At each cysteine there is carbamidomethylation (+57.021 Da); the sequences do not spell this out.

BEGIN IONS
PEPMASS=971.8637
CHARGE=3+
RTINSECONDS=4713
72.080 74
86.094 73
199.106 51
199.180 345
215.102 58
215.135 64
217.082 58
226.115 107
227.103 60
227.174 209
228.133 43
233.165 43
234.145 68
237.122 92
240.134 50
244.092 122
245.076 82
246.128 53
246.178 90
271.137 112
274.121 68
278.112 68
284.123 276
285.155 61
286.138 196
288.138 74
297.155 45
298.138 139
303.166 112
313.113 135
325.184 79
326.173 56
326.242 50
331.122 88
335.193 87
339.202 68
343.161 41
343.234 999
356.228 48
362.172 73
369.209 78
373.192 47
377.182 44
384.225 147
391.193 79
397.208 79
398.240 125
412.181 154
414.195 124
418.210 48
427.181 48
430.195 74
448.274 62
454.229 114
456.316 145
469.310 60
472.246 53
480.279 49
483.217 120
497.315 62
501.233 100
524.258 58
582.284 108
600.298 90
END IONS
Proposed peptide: AVDQSVLLMRPEAELSAASVYNLLPVK
ID confidence: fairly confident
Molecular formula: C130H217N33O40S
Monoisotopic mass: 2912.5681 Da
Bonds covered: 7 of 26
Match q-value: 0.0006
Observed mass: 2912.569 Da
Peak annotations: {"V immonium": 72.080, "L/I immonium": 86.094, "y2": 246.178, "b3": 286.138, "int. PEA": 298.138, "int. DQS-H2O": 313.113, "int. VLL": 326.242, "int. DQS": 331.122, "int. VDQ": 343.161, "y3": 343.234, "int. VYN": 377.182, "int. YNL": 391.193, "b4": 414.195, "int. PEAE": 427.181, "y4": 456.316, "b5-H2O": 483.217, "b5": 501.233, "b6-H2O": 582.284, "b6": 600.298}

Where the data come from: The proteins were cleaved with trypsin. MS used: timsTOF HT.